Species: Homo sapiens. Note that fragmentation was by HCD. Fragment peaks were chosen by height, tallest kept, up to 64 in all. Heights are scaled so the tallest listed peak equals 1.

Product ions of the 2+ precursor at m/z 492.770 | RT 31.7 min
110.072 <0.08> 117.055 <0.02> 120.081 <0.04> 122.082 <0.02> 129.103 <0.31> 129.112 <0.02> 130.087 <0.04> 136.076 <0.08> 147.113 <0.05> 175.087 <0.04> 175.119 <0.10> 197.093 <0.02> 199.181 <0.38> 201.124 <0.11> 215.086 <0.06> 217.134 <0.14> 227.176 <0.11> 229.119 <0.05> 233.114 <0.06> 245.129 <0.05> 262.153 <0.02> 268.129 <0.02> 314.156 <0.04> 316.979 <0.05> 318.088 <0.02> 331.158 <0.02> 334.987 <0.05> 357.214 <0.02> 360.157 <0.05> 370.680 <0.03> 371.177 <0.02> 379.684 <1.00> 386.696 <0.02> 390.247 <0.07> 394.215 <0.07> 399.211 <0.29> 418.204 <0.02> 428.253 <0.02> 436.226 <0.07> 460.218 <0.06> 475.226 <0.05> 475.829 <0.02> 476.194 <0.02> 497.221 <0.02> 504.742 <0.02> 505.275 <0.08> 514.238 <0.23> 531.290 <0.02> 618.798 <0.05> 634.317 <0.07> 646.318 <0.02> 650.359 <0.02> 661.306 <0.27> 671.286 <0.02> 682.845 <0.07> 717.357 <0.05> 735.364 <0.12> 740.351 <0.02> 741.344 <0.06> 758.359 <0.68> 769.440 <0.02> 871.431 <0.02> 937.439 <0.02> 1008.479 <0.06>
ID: ILPFDHSR - 0.99
PTMs: none | Explained intensity: 62% | Backbone bonds with an ion: 7 of 7 | Measured neutral mass: 983.525 Da
Fragment matches:
- y6++, 379.684
- y6, 758.359
- a2, 199.181
- y3, 399.211
- y5, 661.306
- y4, 514.238
- int. PF-CO, 217.134
- b2, 227.176
- y1, 175.119
- immonium H, 110.072
- y7++, 436.226
- int. PFD, 360.157
- int. PF, 245.129
- immonium F, 120.081
- y6-H2O++, 370.680
- y2, 262.153
- y5++, 331.158
- y6-H2O, 740.351